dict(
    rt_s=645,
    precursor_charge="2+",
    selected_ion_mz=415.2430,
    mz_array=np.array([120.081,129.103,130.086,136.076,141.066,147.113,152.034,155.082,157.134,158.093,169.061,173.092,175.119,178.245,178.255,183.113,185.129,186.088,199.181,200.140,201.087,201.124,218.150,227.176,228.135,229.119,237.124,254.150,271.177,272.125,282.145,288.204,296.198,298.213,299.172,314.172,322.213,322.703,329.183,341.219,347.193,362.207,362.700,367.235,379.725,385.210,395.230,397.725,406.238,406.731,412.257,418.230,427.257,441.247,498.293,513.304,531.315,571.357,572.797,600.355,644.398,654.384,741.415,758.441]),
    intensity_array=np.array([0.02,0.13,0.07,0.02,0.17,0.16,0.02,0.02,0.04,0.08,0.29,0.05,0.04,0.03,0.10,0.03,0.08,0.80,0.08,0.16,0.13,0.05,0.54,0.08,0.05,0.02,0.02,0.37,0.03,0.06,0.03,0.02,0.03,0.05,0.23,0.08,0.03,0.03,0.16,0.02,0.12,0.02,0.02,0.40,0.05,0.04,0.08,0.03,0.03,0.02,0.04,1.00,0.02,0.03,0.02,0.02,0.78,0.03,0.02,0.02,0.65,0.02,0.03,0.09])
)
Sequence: SPVKAEAK
Estimated confidence: fairly confident
Modifications: none
Calculated monoisotopic mass: 828.4705 Da
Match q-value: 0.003
Organism: Homo sapiens
Measured neutral mass: 828.471 Da
Assignments:
129.103 → y1-H2O
130.086 → y1-NH3
147.113 → y1
200.140 → y2-H2O
201.124 → y2-NH3
218.150 → y2
272.125 → int. AEA
329.183 → y3-H2O
347.193 → y3
395.230 → b4-NH3
406.238 → p-H2O++
406.731 → p-NH3++
412.257 → b4
418.230 → y4

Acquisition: The sample was taken from Homo sapiens. Enzyme used for proteolysis: trypsin. Instrument and fragmentation method: Orbitrap Fusion Lumos, HCD.